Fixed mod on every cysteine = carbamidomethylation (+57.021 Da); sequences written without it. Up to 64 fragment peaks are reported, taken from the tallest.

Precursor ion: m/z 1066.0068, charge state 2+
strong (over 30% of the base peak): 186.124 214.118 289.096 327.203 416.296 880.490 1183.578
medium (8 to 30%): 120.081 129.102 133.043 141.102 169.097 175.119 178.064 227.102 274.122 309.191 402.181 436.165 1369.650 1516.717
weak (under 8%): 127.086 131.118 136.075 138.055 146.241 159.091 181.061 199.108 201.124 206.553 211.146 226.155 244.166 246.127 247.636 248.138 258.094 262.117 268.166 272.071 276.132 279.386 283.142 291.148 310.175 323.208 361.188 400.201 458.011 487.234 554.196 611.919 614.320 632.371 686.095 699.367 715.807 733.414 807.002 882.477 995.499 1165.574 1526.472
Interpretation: NVLCQFWGMDFTTDKLR
How sure: almost certain
Modifications: only the fixed ones; Calculated monoisotopic mass: 2130.0027 Da; Intensity explained: 75%; Protein's organism: Arabidopsis thaliana; Order not shown by the fragments: N1-V2, G8-M9, T13-D14, K15-L16
Ion assignments: 186.124 a2, 214.118 b2, 416.296 y3, 327.203 b3, 1183.578 y10, 880.490 y7, 289.096 internal-CQ, 274.122 internal-LC, 1369.650 y11, 175.119 y1, 436.165 internal-CQF, 1516.717 y12, 309.191 b3-H2O, 120.081 immonium F, 133.043 immonium C(cam), 402.181 internal-LCQ, 733.414 y6, 632.371 y5, 159.091 immonium W, 995.499 y8, 248.138 internal-QF-CO, 310.175 b3-NH3, 246.127 internal-LC-CO, 487.234 b4, 1165.574 y10-H2O, 276.132 internal-QF

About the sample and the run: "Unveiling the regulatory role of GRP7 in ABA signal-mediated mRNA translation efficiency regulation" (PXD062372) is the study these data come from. Species: Arabidopsis thaliana. Sample conditions: material: seedlings, 3 days old; strain: Col-0; genotype: pACTIN2::FLAG-eL18y transgenic; extract: anti-FLAG immunoprecipitate; method: in-gel digest, nanoLC-MS/MS Q Exactive. Enzymatic digestion was performed using trypsin. Peptides were fragmented with HCD.